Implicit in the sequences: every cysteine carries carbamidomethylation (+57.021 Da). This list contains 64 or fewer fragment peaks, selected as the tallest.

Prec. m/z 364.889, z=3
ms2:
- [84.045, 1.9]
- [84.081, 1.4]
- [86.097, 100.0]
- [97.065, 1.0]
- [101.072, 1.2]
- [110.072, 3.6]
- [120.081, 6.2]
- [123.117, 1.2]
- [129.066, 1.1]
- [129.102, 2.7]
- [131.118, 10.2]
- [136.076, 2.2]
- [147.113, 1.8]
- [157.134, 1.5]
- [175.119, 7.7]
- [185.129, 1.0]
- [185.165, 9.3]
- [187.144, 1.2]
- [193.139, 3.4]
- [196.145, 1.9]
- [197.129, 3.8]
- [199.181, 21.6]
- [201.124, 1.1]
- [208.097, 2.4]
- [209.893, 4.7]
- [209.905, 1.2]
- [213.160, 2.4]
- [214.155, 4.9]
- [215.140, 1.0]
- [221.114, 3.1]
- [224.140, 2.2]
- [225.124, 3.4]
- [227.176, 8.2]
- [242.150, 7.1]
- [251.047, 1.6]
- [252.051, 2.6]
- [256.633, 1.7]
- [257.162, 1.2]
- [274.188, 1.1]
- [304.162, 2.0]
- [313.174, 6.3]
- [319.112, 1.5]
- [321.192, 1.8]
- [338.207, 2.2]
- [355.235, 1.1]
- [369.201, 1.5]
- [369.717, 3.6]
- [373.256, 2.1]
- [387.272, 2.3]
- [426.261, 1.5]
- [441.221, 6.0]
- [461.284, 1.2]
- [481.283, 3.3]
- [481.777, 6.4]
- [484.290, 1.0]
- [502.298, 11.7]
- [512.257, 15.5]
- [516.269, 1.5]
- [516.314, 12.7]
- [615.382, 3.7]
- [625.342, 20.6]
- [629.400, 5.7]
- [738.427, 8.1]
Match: LQIILAHER
Conf.: 99%
Chemical formula: C49H85N15O13
Calculated monoisotopic mass: 1091.6451 Da
Share of listed intensity explained: 68%
Bond coverage: 7 of 8
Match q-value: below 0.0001
Organism: Cupriavidus necator
Residues whose order the peaks leave open: L1-Q2
Peak identities: 84.045 imm. E-H2O | 86.097 imm. L/I | 101.072 imm. Q | 110.072 imm. H | 157.134 internal LA-CO | 175.119 y1 | 185.129 internal LA | 199.181 internal II-CO | 214.155 a2 | 221.114 y3^2+ | 224.140 b2-H2O | 225.124 b2-NH3 | 227.176 internal II | 242.150 b2 | 256.633 y4^2+ | 304.162 y2 | 313.174 y5^2+ | 338.207 b3-NH3 | 355.235 b3 | 369.717 y6^2+ | 426.261 y7^2+ | 441.221 y3 | 481.283 y8-H2O^2+ | 481.777 y8-NH3^2+ | 512.257 y4 | 625.342 y5 | 738.427 y6

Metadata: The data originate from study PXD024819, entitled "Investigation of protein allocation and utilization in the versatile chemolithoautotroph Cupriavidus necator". Species sampled: Cupriavidus necator H16. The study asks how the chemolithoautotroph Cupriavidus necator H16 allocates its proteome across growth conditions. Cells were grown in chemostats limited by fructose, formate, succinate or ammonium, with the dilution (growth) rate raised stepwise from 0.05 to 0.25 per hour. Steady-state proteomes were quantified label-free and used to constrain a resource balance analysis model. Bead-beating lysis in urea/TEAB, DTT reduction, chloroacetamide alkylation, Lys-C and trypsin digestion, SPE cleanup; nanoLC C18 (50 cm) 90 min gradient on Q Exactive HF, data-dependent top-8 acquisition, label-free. Sample details: strain: H16 (DSM 428); genome: GCA_000009285.2; material: whole cells; setting: chemostat steady state; medium: minimal medium, ammonium limitation (fructose carbon source); dilution rate: 0.25 per hour. Protease used: trypsin. MS2 spectra: HCD, acquired on Q Exactive HF.